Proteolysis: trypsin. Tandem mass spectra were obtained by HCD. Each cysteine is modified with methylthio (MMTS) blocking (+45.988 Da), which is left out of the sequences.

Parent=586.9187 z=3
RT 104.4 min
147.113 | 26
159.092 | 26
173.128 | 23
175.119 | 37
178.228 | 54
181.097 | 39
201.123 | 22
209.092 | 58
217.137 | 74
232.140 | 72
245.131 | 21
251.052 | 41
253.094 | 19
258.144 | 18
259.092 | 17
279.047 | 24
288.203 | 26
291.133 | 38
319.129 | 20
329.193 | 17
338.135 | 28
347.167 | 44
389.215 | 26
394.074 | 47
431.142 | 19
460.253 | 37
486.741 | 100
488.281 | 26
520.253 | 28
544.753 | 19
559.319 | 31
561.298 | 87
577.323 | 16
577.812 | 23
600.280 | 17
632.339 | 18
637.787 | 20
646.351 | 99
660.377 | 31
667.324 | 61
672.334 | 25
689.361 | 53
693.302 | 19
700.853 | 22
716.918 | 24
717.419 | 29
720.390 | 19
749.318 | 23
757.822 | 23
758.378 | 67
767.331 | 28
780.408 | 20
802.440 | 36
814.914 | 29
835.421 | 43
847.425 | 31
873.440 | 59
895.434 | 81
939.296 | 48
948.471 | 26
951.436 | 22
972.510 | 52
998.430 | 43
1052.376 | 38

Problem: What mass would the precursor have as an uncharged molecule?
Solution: The m/z less the proton mass (1.00728), all multiplied by 3, is 1757.734 Da.

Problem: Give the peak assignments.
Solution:
  175.119 y1+
  209.092 b2-H2O+
  232.140 y2+
  338.135 b3-H2O+
  347.167 y3+
  460.253 y4+
  544.753 y9++
  561.298 y5+
  637.787 y11++
  672.334 y6-NH3+
  689.361 y6+
  693.302 y12-H2O++
  757.822 y13-H2O++
  802.440 y7+
  939.296 b8-H2O+
  951.436 y8+
  1052.376 b9-H2O+

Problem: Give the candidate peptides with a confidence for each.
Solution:
#1 EPEEADHCIQTLDGR (0.99)

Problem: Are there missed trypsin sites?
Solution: It has none.